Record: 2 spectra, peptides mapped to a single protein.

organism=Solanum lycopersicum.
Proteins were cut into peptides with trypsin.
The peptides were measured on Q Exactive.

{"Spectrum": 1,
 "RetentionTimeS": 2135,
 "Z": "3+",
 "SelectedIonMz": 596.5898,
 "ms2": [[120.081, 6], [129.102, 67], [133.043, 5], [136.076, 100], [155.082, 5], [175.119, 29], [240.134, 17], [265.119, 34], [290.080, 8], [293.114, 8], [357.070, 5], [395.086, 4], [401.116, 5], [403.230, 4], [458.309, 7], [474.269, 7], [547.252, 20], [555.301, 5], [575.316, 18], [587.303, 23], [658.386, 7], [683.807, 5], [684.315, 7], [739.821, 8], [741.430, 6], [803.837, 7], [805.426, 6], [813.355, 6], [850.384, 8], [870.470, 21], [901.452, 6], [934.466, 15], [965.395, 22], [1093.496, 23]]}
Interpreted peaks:
175.12,y1 +R
403.23,y3 +VE
474.27,y4 +A
575.32,y5 +T
965.40,y8 +DC[+57.0215]D
1093.50,y9 +K
547.25,y9^2
683.81,y11^2 +C[+57.0215]I
293.11,b2 +YE
739.82,y12-NH3^2
265.12,a2
290.08,int. EC[+57.0215]
133.04,imm(C(cam))
136.08,imm(Y)
684.32,y11^2 13C
Top candidate: YEEC[+57.0215]IKDC[+57.0215]DTAVER 99%

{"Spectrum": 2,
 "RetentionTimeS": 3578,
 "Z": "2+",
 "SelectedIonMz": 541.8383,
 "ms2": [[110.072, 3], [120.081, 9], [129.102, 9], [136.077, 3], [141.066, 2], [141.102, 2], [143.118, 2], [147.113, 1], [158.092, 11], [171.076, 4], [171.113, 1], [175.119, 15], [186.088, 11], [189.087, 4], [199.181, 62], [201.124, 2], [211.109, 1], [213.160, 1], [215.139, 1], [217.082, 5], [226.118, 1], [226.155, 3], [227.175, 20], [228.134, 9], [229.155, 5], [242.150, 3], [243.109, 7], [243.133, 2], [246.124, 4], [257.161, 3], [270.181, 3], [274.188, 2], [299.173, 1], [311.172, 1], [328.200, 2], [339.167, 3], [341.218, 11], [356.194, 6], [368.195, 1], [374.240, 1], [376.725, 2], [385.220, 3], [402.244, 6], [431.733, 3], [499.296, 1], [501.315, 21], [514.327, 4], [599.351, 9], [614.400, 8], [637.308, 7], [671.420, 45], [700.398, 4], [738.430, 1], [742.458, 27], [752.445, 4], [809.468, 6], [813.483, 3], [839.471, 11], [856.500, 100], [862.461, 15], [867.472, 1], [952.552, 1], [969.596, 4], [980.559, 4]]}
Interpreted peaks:
175.12,y1 +R
274.19,y2 +V
402.24,y3 +Q
501.32,y4 +V
614.40,y5 +I
671.42,y6 +G
742.46,y7 +A
856.50,y8 +N
227.18,b2 +LI
341.22,b3 +N
158.09,y1-NH3
257.16,y2-NH3
385.22,y3-NH3
839.47,y8-NH3
952.55,y9-NH3
199.18,a2
143.12,int. GI-CO
171.11,int. GI
186.09,int. NA
213.16,int. IV
228.13,int. IN
242.15,int. AGI
243.11,int. NAG
270.18,int. GIV
299.17,int. INA
356.19,int. INAG
Top candidate: LINAGIVQVR 99%

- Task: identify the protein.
  STI1 domain-containing protein (LOC101245387, A0A3Q7HV43).

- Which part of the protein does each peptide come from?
  YEECIKDCDTAVER (301-314), LINAGIVQVR (570-579).

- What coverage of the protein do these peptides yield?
  Coverage: 24 of 579 residues, 4%.